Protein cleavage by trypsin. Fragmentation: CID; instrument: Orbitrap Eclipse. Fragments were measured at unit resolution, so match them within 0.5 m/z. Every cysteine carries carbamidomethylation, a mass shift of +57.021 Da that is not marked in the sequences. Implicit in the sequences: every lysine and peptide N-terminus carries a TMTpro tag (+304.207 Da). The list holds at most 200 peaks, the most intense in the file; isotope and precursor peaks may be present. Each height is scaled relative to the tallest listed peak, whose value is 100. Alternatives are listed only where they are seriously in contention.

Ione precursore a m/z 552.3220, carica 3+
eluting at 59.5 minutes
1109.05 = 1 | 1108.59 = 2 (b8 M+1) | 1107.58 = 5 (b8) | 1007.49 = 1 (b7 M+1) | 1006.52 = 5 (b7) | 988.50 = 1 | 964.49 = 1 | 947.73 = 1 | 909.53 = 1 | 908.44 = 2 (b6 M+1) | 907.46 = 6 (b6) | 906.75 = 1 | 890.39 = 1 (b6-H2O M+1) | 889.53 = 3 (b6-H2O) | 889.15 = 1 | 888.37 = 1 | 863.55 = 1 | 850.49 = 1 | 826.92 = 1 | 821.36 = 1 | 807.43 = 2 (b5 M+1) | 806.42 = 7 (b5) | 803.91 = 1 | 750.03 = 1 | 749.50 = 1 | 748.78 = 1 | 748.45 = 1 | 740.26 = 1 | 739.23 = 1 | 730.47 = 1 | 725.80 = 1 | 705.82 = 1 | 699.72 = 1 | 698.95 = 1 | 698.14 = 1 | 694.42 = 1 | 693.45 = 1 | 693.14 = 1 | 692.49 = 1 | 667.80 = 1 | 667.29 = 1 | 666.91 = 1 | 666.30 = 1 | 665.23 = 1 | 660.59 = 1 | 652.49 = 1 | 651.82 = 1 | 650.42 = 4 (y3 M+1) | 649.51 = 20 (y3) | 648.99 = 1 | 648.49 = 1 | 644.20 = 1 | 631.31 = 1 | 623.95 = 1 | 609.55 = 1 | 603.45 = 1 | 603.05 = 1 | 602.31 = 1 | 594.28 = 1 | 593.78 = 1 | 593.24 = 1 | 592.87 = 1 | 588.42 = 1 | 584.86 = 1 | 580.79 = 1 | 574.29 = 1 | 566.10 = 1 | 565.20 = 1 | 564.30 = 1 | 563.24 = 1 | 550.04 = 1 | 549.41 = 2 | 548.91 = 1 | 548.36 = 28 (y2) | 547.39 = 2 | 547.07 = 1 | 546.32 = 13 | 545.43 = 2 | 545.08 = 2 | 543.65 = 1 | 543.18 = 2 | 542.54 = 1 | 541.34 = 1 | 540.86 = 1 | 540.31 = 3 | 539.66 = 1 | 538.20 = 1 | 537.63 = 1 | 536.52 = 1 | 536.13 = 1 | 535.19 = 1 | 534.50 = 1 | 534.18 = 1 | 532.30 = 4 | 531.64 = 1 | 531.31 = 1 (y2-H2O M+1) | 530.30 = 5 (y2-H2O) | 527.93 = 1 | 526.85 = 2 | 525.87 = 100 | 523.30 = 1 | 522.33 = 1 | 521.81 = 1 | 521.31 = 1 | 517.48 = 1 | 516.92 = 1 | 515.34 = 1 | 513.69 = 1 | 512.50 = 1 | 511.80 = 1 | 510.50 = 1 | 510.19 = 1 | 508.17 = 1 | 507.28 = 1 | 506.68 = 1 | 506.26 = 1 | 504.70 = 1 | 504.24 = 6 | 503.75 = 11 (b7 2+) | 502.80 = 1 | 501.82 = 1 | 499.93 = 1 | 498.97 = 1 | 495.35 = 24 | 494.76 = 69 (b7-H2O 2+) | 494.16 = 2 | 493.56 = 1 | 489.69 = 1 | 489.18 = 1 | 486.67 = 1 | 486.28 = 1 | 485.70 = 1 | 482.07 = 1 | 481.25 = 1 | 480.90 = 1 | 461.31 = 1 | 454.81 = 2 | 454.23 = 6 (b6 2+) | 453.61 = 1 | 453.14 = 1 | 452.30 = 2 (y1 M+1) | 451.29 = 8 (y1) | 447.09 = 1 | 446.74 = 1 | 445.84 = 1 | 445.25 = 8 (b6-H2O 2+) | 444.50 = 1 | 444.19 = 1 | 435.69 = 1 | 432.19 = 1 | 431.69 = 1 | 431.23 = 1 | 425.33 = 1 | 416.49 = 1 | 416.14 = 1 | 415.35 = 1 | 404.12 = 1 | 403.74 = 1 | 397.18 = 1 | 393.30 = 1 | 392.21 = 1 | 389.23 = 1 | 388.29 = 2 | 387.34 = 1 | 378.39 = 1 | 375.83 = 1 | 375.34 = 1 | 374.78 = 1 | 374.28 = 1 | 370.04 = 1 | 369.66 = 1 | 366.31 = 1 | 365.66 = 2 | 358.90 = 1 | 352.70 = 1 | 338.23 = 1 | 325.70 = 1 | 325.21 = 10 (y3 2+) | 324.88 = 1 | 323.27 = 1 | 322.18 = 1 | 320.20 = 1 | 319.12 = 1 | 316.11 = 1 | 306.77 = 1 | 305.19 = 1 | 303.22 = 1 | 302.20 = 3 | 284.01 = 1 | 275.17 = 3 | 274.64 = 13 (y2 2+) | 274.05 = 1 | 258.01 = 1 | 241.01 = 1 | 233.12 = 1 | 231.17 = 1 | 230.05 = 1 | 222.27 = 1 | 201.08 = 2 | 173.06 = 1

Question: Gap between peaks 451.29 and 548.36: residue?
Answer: Between the peaks lies a gap of 97.07, matching proline (P), for which the residue mass is 97.05.

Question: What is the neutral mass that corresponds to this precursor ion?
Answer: The calculation (m/z − 1.00728) × 3 returns 1653.944 Da.

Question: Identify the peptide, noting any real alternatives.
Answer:
1. SGDELTVTPK [99%]

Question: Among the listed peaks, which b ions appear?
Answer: b5, b6, b7 and b8.

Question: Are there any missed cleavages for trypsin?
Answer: Missed sites: 0.

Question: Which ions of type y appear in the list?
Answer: y1, y2 and y3.

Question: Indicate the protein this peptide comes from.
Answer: Aminopeptidase N (KY5_1178, A0A291Q3X4), residues 119 to 128.